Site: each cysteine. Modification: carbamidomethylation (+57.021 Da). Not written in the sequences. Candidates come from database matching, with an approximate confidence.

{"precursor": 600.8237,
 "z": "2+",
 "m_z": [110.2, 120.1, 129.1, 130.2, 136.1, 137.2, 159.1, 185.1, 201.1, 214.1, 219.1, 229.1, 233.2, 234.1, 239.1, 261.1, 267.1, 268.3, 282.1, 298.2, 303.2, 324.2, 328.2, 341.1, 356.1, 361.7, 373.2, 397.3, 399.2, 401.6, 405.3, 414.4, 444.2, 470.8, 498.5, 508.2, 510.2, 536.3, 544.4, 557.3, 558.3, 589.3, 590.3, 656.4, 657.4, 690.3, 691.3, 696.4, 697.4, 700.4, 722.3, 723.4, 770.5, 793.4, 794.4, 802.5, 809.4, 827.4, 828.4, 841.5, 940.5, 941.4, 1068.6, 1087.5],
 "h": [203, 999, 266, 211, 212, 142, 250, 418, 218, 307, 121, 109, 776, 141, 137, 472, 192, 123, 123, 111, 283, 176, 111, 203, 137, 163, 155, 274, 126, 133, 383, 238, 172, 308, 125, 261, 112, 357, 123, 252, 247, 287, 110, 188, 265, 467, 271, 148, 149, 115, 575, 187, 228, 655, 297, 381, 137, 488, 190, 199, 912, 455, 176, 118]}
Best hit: LFFAGEHTIR[Label:13C(6)15N(4)]
Posterior probability: 0.99
Calculated mass: 1199.6327 Da | Precursor mass error: +0.2 ppm | Cleavages seen: 7 of 9 | Precursor neutral mass: 1199.633 Da | Order taken from the database: G5-H7
Fragment assignments: 120.1 is imm. F | 185.1 is y(1) | 233.2 is a(2) | 261.1 is b(2) | 298.2 is y(2) | 361.7 is y(6)++ | 397.3 is y(7)++ | 399.2 is y(3) | 470.8 is y(8)++ | 536.3 is y(4) or b(5) | 544.4 is y(9)++ | 722.3 is y(6) | 723.4 is y(6) isotope | 793.4 is y(7) | 794.4 is y(7) isotope | 802.5 is b(7) | 940.5 is y(8) | 941.4 is y(8) isotope | 1087.5 is y(9)

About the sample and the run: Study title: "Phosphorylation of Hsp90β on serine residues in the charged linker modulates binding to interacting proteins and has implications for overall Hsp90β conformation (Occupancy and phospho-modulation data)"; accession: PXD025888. Biological source: Homo sapiens. Data acquired on Orbitrap Fusion. Fragment tolerance: 0.5 m/z.